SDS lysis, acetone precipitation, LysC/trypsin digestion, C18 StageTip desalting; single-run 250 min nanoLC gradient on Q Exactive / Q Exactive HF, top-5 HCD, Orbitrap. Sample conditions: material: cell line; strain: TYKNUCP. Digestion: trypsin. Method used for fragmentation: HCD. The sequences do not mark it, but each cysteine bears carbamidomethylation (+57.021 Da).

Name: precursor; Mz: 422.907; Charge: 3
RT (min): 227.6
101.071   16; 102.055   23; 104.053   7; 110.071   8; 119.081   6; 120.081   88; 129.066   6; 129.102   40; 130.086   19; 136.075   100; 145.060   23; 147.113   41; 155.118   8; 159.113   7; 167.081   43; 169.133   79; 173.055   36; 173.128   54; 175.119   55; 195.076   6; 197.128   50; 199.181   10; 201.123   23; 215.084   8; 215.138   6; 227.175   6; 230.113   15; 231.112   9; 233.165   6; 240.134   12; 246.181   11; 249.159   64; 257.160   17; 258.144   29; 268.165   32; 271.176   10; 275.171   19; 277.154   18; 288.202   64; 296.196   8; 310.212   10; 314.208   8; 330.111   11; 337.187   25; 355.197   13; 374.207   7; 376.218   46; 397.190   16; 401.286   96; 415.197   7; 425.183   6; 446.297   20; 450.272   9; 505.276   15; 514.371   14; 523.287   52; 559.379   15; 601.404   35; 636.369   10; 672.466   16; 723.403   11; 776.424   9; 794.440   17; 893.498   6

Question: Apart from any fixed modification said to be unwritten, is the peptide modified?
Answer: Modifications to report: none.

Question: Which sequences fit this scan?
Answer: LYPVASLFTQK
Certainty: very strong, 99%

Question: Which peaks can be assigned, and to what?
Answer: 136.075 (immonium Y), 120.081 (immonium F), 249.159 (a2), 523.287 (y4), 376.218 (y3), 147.113 (y1), 129.102 (y1-H2O), 268.165 (int. PVA), 258.144 (y2-NH3), 130.086 (y1-NH3), 275.171 (y2), 277.154 (b2), 794.440 (y7), 257.160 (y2-H2O), 101.071 (immonium Q), 505.276 (y4-H2O), 355.197 (int. PVAS), 723.403 (y6), 636.369 (y5), 776.424 (y7-H2O), 374.207 (b3)